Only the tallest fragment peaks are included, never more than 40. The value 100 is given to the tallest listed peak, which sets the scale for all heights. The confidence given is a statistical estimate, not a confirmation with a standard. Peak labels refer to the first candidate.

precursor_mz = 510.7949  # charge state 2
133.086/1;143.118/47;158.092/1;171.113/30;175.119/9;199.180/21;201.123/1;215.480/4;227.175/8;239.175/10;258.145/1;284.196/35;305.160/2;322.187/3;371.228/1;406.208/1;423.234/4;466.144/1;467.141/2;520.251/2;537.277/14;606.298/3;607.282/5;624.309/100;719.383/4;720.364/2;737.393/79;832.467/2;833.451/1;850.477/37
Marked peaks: 143.118 = a2; 158.092 = y1-NH3; 171.113 = b2; 175.119 = y1; 199.180 = int. LL-CO; 201.123 = int. LS; 227.175 = int. LL; 284.196 = b3; 305.160 = y2-NH3; 322.187 = y2; 406.208 = y3-NH3; 423.234 = y3; 520.251 = y4-NH3; 537.277 = y4; 606.298 = y5-H2O; 607.282 = y5-NH3; 624.309 = y5; 719.383 = y6-H2O; 720.364 = y6-NH3; 737.393 = y6; 832.467 = y7-H2O; 833.451 = y7-NH3; 850.477 = y7
Top candidate: GLLLSNTFR [99%]
Calculated monoisotopic mass: 1019.5764 Da
Error: -1.1 ppm
From protein: Phycobilisome rod-core linker polypeptide CpcG (cpcG, P73093)

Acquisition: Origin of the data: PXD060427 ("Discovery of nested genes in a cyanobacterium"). Origin (species): Synechocystis sp. PCC 6803. The sample: strain: PCC 6803 wild type; material: cells; genotype: wild type carrying rhamnose-inducible FLAG-tagged protein plasmid; medium: CD medium, high-density cultivation; time: 24 h after rhamnose induction; extract: anti-FLAG co-immunoprecipitation eluate. Digestion was done with trypsin. The mass spectrometer was Q Exactive HF. Fragment m/z values are singly charged equivalents where a charge could be assigned, and as recorded otherwise.